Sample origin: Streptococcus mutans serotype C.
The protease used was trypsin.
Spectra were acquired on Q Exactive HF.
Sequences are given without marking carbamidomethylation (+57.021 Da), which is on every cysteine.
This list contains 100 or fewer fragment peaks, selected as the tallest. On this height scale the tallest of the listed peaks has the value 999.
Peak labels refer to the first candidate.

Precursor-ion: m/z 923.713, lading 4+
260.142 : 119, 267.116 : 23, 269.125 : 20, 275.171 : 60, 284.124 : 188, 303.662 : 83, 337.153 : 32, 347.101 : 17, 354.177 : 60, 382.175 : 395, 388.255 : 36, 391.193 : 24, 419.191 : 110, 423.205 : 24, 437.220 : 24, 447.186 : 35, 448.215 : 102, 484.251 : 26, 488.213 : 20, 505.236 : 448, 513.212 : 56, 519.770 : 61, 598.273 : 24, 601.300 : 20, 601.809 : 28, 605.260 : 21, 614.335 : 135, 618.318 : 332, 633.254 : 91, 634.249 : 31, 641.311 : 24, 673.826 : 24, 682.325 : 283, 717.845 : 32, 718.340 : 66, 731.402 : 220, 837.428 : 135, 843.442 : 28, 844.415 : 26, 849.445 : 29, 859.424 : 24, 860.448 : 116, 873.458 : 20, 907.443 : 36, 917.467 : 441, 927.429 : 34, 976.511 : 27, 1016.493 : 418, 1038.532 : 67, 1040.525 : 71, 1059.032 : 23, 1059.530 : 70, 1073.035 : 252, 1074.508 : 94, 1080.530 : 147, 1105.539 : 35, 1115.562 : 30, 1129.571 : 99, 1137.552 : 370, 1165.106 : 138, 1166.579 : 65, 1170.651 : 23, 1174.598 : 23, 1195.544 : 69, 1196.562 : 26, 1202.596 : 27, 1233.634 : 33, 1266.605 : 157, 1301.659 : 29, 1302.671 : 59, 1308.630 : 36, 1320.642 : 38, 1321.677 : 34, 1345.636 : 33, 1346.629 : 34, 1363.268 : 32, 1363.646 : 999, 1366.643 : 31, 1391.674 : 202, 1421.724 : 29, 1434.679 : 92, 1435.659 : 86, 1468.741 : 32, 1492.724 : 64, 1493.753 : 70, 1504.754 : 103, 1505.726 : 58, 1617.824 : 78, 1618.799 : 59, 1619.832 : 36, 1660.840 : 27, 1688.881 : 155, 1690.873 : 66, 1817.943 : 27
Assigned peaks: 260.14 [int(MK)], 269.13 [int(PGN)], 284.12 [int(PEG)], 347.10 [int(CAD)], 354.18 [a3], 382.18 [b3], 391.19 [y3], 423.21 [int(YMK)], 447.19 [int(PEGY)], 448.22 [y4], 488.21 [y5-NH3], 505.24 [y5], 513.21 [b4], 601.30 [y6-NH3], 601.81 [b11 2+], 618.32 [y6], 633.25 [int(PEGYGE)], 641.31 [b5], 682.33 [y13 2+], 717.85 [y14 2+], 731.40 [y7], 837.43 [b7], 843.44 [b15 2+], 860.45 [y8], 917.47 [y9], 1016.49 [b18 2+], 1073.04 [b19 2+], 1080.53 [y10], 1105.54 [b10], 1129.57 [b20 2+], 1137.55 [y11], 1165.11 [b21 2+], 1174.60 [a11], 1202.60 [b11], 1266.61 [y12], 1345.64 [y13-H2O], 1346.63 [y13-NH3], 1363.65 [y13], 1434.68 [y14], 1468.74 [y28-H2O 2+], 1660.84 [y16]
Leading candidate: AFYMKPVPGNPDRVLCADLLAPEGYGEIIGGSER (prob. 99%)
Modifications: only the fixed ones | Molecular formula: C164H255N43O50S2 | Calculated mass: 3690.8174 Da | Intensity explained: 69% | Cleavages seen: 21 of 33 | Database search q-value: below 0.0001 | Protein: Asparagine--tRNA ligase (asnS, Q8DTM2) | Position in protein: 345-378 | Taxon: Streptococcus mutans | Residues whose order the peaks leave open: A1-Y3, P6-V7, P8-N10, D12-L15, C16-D18, S32-R34